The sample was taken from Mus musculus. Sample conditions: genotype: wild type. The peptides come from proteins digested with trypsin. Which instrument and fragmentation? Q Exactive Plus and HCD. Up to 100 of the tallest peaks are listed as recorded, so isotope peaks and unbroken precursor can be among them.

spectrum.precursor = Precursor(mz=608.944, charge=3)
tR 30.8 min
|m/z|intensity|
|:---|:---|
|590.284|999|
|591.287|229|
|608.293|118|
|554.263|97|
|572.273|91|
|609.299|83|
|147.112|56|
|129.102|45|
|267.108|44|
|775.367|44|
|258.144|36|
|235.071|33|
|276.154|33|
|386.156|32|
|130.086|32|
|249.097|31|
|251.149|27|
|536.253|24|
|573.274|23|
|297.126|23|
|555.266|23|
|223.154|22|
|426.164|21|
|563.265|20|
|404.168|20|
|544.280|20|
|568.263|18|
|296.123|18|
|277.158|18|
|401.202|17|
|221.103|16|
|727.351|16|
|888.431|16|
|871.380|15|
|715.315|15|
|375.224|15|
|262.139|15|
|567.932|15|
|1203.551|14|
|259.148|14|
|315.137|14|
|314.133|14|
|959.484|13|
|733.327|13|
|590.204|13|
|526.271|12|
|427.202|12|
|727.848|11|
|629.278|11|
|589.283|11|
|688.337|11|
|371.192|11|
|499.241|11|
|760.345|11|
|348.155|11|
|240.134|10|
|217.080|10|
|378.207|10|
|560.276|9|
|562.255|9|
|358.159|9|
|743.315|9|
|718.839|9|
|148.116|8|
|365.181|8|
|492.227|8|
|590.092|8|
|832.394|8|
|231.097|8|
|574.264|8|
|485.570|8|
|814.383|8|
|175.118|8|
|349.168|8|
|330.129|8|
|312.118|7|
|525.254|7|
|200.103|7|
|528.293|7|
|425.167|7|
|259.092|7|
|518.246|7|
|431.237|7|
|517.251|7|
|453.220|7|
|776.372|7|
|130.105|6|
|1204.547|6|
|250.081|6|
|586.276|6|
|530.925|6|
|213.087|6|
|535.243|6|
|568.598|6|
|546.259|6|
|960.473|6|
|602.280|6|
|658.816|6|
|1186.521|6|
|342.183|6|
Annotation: -
Proposed sequence: not identified